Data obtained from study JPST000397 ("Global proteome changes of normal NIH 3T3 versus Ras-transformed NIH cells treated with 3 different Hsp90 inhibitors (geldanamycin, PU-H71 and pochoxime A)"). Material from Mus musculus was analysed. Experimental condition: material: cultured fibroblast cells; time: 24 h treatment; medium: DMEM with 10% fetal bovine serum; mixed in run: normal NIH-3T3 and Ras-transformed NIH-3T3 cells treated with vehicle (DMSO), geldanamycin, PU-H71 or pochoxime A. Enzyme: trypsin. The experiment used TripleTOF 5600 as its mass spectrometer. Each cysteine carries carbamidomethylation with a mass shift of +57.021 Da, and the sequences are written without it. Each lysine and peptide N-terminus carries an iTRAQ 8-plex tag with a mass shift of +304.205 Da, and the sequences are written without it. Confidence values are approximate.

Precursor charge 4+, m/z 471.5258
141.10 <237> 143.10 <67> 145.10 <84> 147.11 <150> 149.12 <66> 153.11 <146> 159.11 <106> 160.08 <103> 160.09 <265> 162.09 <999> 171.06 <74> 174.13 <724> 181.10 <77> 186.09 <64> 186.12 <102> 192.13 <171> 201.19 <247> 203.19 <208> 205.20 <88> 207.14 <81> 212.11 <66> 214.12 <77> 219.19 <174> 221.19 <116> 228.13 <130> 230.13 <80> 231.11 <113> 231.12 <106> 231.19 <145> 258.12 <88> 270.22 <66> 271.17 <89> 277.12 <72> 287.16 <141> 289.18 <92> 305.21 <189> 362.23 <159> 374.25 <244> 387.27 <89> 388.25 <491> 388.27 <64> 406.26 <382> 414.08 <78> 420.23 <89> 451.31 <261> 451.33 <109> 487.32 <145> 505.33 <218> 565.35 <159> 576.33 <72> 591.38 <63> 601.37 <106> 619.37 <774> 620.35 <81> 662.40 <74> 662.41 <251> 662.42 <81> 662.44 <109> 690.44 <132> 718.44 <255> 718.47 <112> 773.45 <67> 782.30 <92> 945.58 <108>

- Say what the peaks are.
  y1 = 451.31 | y3 = 662.42 | b1 = 406.26 | b2 = 505.33 | b3 = 619.37 | b4 = 718.44 | y4-H2O = 773.45 | b2-H2O = 487.32 | whole tag = 305.21

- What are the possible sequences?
  TVNVVQFEPNK
Match probability: 99%